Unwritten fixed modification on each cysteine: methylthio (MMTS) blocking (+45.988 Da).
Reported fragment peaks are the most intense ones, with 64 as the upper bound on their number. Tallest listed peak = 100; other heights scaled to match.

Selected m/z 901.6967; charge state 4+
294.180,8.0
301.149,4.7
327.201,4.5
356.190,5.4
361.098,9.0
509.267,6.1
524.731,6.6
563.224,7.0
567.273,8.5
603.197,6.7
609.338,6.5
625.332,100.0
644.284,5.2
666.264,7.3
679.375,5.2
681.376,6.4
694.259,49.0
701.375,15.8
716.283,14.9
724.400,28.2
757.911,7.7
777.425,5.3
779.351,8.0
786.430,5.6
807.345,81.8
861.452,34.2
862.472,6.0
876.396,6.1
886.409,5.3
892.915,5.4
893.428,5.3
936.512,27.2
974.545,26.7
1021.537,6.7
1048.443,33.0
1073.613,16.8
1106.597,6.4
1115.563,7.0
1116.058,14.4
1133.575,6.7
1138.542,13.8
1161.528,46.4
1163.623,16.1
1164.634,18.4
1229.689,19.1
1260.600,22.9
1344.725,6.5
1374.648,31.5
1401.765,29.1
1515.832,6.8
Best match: YDFHMLPSGLVNPNCQNLLGN[Deamidated]GVVIHVPSFFK
Estimated confidence: high
Formula: C165H247N41O44S3; Calculated monoisotopic mass: 3602.7513 Da; Precursor mass error: +1.8 ppm; Bond coverage: 17 of 31; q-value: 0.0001; Taxon: Saccharomyces cerevisiae; Order not shown by the fragments: Y1-H4, P7-G9, P13-L18, G22-V23, P28-F30, F31-K32
Annotated peaks:
m/z 294.18: y2
m/z 327.20: internal-LVN
m/z 356.19: internal-QNL
m/z 361.10: internal-PNC
m/z 524.73: b9(2+)
m/z 563.22: b4
m/z 603.20: internal-PNCQN
m/z 625.33: y5
m/z 666.26: a5
m/z 694.26: b5
m/z 701.38: y13(2+)
m/z 716.28: internal-PNCQNL
m/z 724.40: y6
m/z 757.91: y14(2+)
m/z 779.35: a6
m/z 807.35: b6
m/z 861.45: y7
m/z 862.47: y16-H2O(2+)
m/z 974.55: y8
m/z 1048.44: b9
m/z 1073.61: y9
m/z 1115.56: y20(2+)
m/z 1116.06: y20(2+)+i
m/z 1161.53: b10
m/z 1229.69: y11
m/z 1260.60: b11
m/z 1344.73: y12
m/z 1374.65: b12
m/z 1401.77: y13

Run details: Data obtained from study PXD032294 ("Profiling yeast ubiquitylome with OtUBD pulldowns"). Origin (species): Saccharomyces cerevisiae. The sample: material: whole cell lysate, affinity pulldown eluate; medium: YPD; time: mid-exponential phase. The protease here was trypsin. For these measurements the instrument was Q Exactive.